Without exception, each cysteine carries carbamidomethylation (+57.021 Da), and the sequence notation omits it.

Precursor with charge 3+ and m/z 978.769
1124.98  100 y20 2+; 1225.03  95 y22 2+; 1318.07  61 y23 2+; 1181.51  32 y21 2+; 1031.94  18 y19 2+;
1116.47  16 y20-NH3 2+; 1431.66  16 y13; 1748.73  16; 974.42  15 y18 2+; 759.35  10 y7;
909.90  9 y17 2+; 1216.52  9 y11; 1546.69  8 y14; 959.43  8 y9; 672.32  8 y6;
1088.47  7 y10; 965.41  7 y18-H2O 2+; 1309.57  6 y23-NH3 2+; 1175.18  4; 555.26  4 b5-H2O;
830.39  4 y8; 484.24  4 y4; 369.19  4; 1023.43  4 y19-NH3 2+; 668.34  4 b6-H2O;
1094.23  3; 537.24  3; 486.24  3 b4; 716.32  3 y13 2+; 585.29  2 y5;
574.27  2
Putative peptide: EAVWSIWDEANSDSKQEEASSTSYSK [99%]
Molecular formula: C125H184N32O50
Explained intensity: 93%
Bond coverage: 17 of 25

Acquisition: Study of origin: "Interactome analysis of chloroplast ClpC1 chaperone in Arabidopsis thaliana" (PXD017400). organism=Arabidopsis thaliana. Experimental condition: material: rosette leaf, StrepTactin affinity eluate. Proteins were cut into peptides with trypsin. Spectra from Q Exactive.